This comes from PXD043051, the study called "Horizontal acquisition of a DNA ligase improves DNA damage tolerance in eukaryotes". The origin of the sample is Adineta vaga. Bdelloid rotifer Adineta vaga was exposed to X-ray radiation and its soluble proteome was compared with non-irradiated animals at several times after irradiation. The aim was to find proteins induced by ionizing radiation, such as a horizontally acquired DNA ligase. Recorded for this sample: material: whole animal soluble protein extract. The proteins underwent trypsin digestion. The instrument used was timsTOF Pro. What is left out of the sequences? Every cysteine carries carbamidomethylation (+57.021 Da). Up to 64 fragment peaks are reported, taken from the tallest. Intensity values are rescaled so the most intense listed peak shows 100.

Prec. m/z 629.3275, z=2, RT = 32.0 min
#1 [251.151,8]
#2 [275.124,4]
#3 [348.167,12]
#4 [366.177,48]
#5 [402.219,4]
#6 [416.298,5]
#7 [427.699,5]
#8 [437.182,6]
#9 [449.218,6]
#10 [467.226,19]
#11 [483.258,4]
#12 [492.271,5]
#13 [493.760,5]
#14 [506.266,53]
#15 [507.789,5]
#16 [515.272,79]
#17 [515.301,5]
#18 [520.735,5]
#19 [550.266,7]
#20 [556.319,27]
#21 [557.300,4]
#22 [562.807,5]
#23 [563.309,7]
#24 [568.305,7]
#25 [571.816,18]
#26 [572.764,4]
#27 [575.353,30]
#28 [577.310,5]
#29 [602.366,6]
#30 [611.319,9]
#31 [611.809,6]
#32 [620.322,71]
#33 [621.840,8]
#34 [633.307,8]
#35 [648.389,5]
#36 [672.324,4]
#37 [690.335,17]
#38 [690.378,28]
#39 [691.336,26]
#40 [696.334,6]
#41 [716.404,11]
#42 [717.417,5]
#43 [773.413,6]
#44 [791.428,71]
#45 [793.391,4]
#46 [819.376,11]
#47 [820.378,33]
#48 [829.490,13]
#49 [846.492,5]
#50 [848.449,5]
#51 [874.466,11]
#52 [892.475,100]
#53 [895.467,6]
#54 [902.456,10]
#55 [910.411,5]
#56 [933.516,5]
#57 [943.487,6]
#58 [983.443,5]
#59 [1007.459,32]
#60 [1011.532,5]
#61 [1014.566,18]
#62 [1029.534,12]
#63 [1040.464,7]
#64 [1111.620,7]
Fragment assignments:
y5 575.35
y6 +N[+0.9840] 690.38
y7 +T 791.43
y8 +T 892.48
y9 +H 1029.53
y9++ 515.27
y10++ +L 571.82
b3 +DLH 366.18
b4 +T 467.23
y7-H2O 773.41
y8-H2O 874.47
y9-H2O 1011.53
y9-H2O++ 506.27
y10-H2O++ 562.81
b3-H2O 348.17
b4-H2O 449.22
b5-H2O 550.27
prec-H2O++ 620.32
int LH 251.15
First choice: DLHTTN[+0.9840]SSLLR
Estimated confidence: confident, 99%
Chemical formula: C52H88N16O20
Theoretical neutral mass: 1256.6361 Da
Matched intensity: 60%
Backbone bonds with an ion: 6 of 10
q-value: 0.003
Residues the ladder does not order: S7-R11